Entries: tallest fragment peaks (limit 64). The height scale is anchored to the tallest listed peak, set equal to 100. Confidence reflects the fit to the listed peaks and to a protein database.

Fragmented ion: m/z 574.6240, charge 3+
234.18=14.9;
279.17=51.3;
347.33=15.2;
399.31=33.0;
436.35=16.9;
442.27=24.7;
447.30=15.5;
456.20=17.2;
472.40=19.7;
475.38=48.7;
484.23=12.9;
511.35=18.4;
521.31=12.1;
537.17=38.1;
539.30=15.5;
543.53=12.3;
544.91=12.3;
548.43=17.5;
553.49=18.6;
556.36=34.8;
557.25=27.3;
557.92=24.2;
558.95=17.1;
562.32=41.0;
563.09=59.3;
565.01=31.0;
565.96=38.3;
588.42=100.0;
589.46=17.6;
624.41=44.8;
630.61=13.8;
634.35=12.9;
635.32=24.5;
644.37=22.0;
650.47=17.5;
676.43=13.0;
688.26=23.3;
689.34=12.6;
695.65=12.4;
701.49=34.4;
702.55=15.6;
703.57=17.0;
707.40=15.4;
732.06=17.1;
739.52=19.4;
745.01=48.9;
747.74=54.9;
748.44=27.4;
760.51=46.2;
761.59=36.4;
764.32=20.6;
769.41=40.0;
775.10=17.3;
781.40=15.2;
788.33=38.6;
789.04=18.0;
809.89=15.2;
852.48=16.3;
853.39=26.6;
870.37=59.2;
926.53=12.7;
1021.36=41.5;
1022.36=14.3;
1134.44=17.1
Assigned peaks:
m/z 234.18: y2
m/z 347.33: y3
m/z 475.38: y4
m/z 588.42: y5
m/z 701.49: y6
m/z 747.74: y12++
m/z 635.32: b5
m/z 764.32: b6
m/z 447.30: b7++
m/z 1021.36: b8
m/z 511.35: b8++
m/z 1134.44: b9
m/z 624.41: b10++
m/z 745.01: b12++
m/z 788.33: b13++
m/z 589.46: y5 M+1
m/z 702.55: y6 M+1
m/z 1022.36: b8 M+1
Proposed peptides: {"NIDEYEEQLIQISK": "99%"}
Modified residues: none | Elemental formula: C75H120N18O28 | Calculated monoisotopic mass: 1720.8519 Da | Share of listed intensity explained: 35% | From protein: cAMP-dependent protein kinase type II regulatory subunit (A0A8W8LLQ6) | Observed mass: 1720.850 Da | Residues whose order the peaks leave open: N1-I2, D3-Y5

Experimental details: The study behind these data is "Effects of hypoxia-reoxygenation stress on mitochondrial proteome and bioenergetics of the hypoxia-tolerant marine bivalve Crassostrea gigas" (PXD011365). This one is from Magallana gigas. Cleavage enzyme: trypsin. MS2 resolution: low (0.5 m/z tolerance).